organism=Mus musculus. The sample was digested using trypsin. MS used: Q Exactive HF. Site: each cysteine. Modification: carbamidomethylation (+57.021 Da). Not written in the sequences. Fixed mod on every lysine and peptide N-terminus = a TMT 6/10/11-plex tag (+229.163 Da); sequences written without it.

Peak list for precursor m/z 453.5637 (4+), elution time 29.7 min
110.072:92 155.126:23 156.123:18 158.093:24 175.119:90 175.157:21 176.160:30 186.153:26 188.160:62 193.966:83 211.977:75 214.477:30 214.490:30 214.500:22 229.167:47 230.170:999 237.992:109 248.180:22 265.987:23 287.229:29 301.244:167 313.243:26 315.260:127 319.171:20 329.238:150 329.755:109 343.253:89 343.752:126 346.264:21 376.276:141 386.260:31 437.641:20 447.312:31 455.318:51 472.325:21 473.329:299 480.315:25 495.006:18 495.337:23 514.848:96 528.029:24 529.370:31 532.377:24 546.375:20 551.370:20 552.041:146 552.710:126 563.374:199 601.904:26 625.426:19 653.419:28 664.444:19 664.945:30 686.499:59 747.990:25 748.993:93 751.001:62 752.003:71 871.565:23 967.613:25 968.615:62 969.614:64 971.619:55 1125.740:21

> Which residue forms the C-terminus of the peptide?
Lysine, i.e. K.

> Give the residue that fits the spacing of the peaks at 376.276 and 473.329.
Spacing 97.053 -> proline (P), residue mass 97.053.

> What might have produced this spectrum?
VKPPTKPK, 0.99

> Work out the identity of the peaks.
230.170 = intact tag, 301.244 = a1, 329.238 = b1, 343.752 = b2++, 376.276 = y1, 455.318 = y2-H2O, 473.329 = y2, 495.006 = y7+++, 495.337 = y7+++ M+1, 514.848 = y5++, 563.374 = y6++, 653.419 = KPPT internal, 686.499 = b2, 1125.740 = y6

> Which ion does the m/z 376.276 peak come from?
At m/z 376.276 the ion is y1, which denotes the last residue (K), charge 1+.

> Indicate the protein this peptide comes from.
Procollagen C-endopeptidase enhancer 1 (Pcolce, Q61398), residues 307 to 314.

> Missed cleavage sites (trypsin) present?
No site was missed.